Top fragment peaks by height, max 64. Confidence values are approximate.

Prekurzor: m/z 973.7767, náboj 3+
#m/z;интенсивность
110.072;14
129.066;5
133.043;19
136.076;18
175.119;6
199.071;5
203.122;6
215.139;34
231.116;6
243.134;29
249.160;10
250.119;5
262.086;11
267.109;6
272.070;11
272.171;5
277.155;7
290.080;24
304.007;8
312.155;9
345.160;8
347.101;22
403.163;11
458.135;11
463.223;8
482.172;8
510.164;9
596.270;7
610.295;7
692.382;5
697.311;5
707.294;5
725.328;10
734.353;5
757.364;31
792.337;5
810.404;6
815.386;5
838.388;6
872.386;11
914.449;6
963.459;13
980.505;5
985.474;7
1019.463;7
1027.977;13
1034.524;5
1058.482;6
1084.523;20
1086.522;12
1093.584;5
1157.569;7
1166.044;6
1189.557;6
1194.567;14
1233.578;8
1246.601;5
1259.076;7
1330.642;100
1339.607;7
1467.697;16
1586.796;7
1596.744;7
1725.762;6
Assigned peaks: 1330.642 (y11), 215.139 (a2), 757.364 (y6), 243.134 (b2), 290.080 (int EC[Carbamidomethyl]), 347.101 (int C[Carbamidomethyl]EG), 1084.523 (y18++), 133.043 (imm C(cam)), 136.076 (imm Y), 1467.697 (y12), 110.072 (imm H), 1194.567 (y20++), 1027.977 (y17++), 963.459 (y16++), 1086.522 (y9), 272.070 (int EC[Carbamidomethyl]-H2O), 872.386 (y7), 403.163 (b3), 262.086 (int EC[Carbamidomethyl]-CO), 249.160 (int YI-CO), 510.164 (int C[Carbamidomethyl]EGY), 1233.578 (y10), 463.223 (y4), 1596.744 (y13), 1019.463 (y17-NH3++), 277.155 (int YI), 610.295 (y5), 985.474 (y8), 1259.076 (y21++), 175.119 (y1), 267.109 (int EH), 1725.762 (y14), 1166.044 (y19++), 734.353 (y12++)
Likeliest peptide: IEC[Carbamidomethyl]EGYIESLEEHPFTLDFFNSSR
Match probability: 0.99
Mods: carbamidomethylation on C3 | Chemical formula: C130H187N31O44S | Calculated mass: 2918.3069 Da | Error: +0.5 ppm | Bond coverage: 19 of 23 | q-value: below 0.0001

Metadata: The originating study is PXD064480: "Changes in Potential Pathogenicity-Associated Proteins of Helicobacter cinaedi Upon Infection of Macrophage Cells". The sample was taken from Helicobacter cinaedi CCUG 18818 = ATCC BAA-847. Sample details: strain: ATCC BAA-847. Peptides were generated by digestion with trypsin. MS instrument: Q Exactive HF.